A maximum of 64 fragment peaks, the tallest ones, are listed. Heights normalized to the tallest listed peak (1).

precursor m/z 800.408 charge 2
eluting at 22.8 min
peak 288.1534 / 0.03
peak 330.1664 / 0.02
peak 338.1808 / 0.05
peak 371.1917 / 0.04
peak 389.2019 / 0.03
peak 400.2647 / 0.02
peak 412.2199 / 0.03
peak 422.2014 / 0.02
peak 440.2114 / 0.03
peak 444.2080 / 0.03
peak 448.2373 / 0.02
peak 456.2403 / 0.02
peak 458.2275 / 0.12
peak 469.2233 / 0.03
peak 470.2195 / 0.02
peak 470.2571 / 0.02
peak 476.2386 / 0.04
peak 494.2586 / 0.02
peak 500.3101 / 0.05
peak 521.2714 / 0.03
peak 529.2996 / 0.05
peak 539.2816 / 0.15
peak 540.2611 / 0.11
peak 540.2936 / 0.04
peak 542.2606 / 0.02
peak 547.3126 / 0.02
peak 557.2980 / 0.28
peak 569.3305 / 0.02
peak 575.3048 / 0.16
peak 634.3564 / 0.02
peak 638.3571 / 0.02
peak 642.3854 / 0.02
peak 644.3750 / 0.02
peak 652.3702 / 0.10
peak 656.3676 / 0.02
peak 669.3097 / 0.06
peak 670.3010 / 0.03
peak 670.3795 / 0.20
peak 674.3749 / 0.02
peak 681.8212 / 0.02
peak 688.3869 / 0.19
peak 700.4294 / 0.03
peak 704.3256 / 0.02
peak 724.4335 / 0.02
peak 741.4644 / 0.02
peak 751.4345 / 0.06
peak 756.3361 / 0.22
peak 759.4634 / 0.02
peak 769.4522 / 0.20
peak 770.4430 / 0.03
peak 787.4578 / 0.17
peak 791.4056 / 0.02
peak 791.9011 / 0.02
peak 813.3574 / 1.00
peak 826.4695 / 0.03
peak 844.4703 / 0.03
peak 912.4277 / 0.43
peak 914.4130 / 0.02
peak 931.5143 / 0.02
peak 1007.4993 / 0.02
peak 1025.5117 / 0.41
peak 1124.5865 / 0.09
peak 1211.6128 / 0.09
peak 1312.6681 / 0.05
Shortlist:
1. SSITSVLVGSEAMYR | 99%
Formula: C68H114N18O24S
Monoisotopic mass: 1598.7974 Da
Intensity explained: 80%
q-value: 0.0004
From protein: glucan 1,3-beta-glucosidase (BOH78_2598, A0A099P0V1)
Location: 112-126
Protein's organism: Pichia kudriavzevii
Observed mass: 1598.801 Da
Residues the ladder does not order: S1-I3, Y14-R15
Ion assignments:
m/z 288.15: b3
m/z 338.18: y2
m/z 371.19: b4-H2O
m/z 389.20: b4
m/z 458.23: b5-H2O
m/z 469.22: y3
m/z 476.24: b5
m/z 540.26: y4
m/z 547.31: a6
m/z 557.30: b6-H2O
m/z 575.30: b6
m/z 669.31: y5
m/z 670.38: b7-H2O
m/z 688.39: b7
m/z 756.34: y6
m/z 759.46: a8
m/z 769.45: b8-H2O
m/z 787.46: b8
m/z 791.41: p-H2O++
m/z 791.90: p-NH3++
m/z 813.36: y7
m/z 826.47: b9-H2O
m/z 844.47: b9
m/z 912.43: y8
m/z 931.51: b10
m/z 1007.50: y9-H2O
m/z 1025.51: y9
m/z 1124.59: y10
m/z 1211.61: y11
m/z 1312.67: y12

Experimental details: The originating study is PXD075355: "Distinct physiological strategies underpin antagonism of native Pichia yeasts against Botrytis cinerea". The study's record names Pichia kudriavzevii and Pichia kluyveri. The sample was digested using trypsin. Acquisition was done on timsTOF Pro.